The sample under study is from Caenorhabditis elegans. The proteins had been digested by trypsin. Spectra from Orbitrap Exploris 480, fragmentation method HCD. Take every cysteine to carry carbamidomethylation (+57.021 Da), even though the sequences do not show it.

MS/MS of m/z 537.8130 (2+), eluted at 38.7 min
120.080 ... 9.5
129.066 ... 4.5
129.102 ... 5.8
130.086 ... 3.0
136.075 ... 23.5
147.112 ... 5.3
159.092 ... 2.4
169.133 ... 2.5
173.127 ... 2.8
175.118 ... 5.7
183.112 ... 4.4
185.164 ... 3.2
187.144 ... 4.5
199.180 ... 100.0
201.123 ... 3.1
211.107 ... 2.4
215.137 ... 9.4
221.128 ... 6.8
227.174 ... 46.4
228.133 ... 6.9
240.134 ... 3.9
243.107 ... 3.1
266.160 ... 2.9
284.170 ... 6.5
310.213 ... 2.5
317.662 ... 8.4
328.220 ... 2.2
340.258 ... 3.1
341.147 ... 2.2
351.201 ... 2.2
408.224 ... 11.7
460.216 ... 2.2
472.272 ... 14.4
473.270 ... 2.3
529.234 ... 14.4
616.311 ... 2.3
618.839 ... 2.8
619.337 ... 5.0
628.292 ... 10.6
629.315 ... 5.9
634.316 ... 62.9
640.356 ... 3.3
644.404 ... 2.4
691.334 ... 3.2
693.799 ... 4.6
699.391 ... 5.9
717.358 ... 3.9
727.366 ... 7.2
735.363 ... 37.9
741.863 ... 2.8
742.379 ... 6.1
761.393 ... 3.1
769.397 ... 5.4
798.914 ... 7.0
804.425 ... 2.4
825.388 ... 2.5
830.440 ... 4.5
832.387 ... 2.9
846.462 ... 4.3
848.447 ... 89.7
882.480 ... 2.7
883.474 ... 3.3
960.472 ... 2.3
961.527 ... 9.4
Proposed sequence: IIITPEGGFK (prob. 0.99)
Modified residues: none | Molecular formula: C51H83N11O14 | Calculated monoisotopic mass: 1073.6121 Da | Precursor mass error: -0.6 ppm | Matched intensity: 67% | From protein: DNA-directed RNA polymerase II subunit RPB1 (ama-1, P16356) | Protein positions: 1312-1321 | Stretches of unproven order: P5-E6, G8-F9
Identified fragments: y1 (147.112) | y3 (351.201) | y4 (408.224) | y6 (634.316) | y6(2+) (317.662) | y7 (735.363) | y8 (848.447) | y9 (961.527) | b2 (227.174) | b3 (340.258) | y1-18 (129.102) | y1-17 (130.086) | y6-18 (616.311) | y7-18 (717.358) | y8-18 (830.440) | a2 (199.180) | internal IT-28 (187.144) | internal IT (215.137) | internal IIT-18 (310.213) | internal IIT (328.220) | internal PEGG (341.147) | imm F (120.080)